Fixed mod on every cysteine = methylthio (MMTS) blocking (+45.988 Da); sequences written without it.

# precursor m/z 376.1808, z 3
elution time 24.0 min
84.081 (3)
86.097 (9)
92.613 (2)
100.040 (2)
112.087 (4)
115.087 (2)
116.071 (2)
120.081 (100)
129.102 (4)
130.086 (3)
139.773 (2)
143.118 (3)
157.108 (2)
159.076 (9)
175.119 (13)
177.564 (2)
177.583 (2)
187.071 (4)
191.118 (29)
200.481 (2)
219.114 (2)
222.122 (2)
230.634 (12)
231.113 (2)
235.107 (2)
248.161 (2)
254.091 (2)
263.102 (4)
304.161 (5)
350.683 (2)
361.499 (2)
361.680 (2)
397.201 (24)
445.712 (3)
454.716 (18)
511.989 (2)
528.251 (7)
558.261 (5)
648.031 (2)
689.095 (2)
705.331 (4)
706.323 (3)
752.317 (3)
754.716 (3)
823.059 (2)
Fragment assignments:
  112.087 imm. R-NH3
  120.081 imm. F
  157.108 y1-H2O
  159.076 int(DA-CO)
  175.119 y1
  187.071 int(DA)
  191.118 a2
  219.114 b2
  222.122 y3-NH3++
  230.634 y3++
  235.107 int(FD-CO)
  263.102 int(FD)
  304.161 y2
  361.680 y5++
  397.201 y6++
  445.712 y7-H2O++
  454.716 y7++
  528.251 y8++
  558.261 y4-NH3
  705.331 y5-NH3
Candidate: AFDAFDRER
Posterior probability: 99%
Cleavages seen: 7 of 8 | From protein: Troponin C-like (LOC103516874, A0A3Q0J911) | Organism: Diaphorina citri | Neutral mass: 1125.521 Da | Order not fixed by the main ion series: F5-D6

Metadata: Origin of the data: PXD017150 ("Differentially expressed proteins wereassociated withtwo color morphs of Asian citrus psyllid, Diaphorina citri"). The sample was taken from Diaphorina citri. Proteins were cut into peptides with trypsin. What were the spectra measured on? Q Exactive.